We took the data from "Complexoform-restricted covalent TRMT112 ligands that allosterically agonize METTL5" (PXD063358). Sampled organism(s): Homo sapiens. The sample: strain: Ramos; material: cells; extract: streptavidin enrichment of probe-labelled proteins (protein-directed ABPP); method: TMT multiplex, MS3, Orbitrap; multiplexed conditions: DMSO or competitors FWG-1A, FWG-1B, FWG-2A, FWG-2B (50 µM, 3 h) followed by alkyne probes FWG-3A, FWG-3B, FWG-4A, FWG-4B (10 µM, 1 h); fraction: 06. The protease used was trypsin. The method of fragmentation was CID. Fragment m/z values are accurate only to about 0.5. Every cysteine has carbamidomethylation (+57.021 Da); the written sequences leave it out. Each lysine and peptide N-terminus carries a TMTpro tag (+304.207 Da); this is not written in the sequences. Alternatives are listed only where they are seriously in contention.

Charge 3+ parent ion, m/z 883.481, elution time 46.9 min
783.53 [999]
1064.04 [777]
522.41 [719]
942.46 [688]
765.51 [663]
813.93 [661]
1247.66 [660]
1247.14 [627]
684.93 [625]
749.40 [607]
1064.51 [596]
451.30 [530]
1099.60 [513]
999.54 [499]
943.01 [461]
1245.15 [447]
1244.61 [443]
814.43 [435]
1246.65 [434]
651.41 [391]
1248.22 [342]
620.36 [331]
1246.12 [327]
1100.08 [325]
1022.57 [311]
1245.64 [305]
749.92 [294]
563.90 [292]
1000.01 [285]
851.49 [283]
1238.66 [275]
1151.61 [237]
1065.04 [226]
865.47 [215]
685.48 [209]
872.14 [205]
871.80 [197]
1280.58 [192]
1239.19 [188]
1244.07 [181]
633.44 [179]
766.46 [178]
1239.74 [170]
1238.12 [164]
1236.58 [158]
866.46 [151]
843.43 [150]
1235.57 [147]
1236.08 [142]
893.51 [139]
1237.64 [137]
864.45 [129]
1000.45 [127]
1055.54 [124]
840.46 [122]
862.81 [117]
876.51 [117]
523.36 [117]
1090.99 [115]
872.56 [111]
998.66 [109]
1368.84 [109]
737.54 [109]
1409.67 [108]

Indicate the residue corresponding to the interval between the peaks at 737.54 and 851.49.
The gap comes to 113.95. The residue that fits is asparagine (N), residue mass 114.04.

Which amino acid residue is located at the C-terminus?
Lysine, symbol K.

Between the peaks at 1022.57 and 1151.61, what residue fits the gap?
The separation is 129.04, consistent with glutamate (E) at residue mass 129.04.

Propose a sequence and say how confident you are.
KNFQLEEEEQNEAK - 0.99

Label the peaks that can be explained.
b12++ (1064.04) | y2 (522.41) | b10++ (942.46) | y4 (765.51) | b8++ (813.93) | b6++ (684.93) | b7++ (749.40) | y1 (451.30) | b13++ (1099.60) | b11++ (999.54) | y3 (651.41) | b5++ (620.36) | y6 (1022.57) | b4++ (563.90) | b2 (851.49) | y7 (1151.61) | y8 (1280.58) | y3-H2O (633.44) | y4 isotope (766.46) | y5 (893.51) | y5-NH3 (876.51) | y2 isotope (523.36) | b3 (998.66) | b6 (1368.84) | b1 (737.54) | y9 (1409.67)